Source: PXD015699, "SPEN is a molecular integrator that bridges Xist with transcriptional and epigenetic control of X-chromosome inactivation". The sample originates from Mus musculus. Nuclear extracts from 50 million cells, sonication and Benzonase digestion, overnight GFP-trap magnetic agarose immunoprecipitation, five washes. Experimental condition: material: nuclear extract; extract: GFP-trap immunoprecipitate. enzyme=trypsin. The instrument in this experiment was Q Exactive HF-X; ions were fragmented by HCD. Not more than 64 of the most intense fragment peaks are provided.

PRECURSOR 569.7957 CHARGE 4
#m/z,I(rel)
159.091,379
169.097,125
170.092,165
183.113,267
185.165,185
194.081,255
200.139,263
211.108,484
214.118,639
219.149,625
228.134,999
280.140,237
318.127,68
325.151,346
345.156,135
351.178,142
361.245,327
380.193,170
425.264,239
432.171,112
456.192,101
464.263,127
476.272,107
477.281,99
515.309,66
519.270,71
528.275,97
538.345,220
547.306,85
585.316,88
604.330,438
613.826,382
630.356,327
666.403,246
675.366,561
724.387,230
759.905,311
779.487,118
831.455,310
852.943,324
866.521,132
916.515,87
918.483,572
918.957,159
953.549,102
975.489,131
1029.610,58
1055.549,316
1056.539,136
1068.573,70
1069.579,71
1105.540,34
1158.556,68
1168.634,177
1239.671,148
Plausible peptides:
1) VQVNMWAAHALHSGVAGADTLK (very high, 99%)
PTMs: none
Molecular formula: C100H158N30O29S
Precursor mass error: +0.2 ppm
Share of listed intensity explained: 59%
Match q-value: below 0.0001
Protein's organism: Mus musculus
Fragment ions: b2 = 228.134, VN internal = 214.118, y10 = 918.483, y7 = 675.366, b2-17 = 211.108, y6 = 604.330, immonium W = 159.091, y3 = 361.245, y17^2+ = 852.943, y11 = 1055.549, y16^2+ = 759.905, y9 = 831.455, a2 = 200.139, AAH internal = 280.140, y15^2+ = 724.387, y12 = 1168.634, y13 = 1239.671, AAHA internal = 351.178, y19^2+ = 975.489, NMW internal = 432.171, y4 = 476.272, y11^2+ = 528.275, y5 = 547.306, y11-18^2+ = 519.270, MW internal = 318.127